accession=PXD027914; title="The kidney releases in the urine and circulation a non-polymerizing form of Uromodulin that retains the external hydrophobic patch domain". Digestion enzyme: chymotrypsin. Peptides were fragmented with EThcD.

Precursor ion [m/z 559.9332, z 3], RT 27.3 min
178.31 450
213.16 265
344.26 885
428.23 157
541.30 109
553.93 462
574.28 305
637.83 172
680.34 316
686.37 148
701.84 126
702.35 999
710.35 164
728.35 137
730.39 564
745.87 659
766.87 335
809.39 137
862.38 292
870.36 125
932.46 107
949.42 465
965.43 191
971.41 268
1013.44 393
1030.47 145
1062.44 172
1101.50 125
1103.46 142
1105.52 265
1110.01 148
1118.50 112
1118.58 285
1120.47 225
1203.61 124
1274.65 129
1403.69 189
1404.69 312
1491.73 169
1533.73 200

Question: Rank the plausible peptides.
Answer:
  EEIANRSRTEAESW - 99%

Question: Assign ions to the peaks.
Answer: 553.93 (p-H2O+++), 574.28 (c5+), 637.83 (c11++), 701.84 (y12-NH3++), 702.35 (c12++), 710.35 (y12++), 728.35 (b13-H2O++), 730.39 (c6+), 745.87 (c13++), 766.87 (z13++), 862.38 (z7+), 949.42 (z8+), 965.43 (y8+), 1105.52 (z9+), 1203.61 (c10+), 1274.65 (c11+), 1403.69 (c12+), 1404.69 (z12+H+), 1533.73 (z13+H+)

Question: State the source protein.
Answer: Keratin, type II cytoskeletal 5 (KRT5, P13647), residues 347 to 360.

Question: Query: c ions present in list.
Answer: c5, c6, c10, c11, c12 and c13.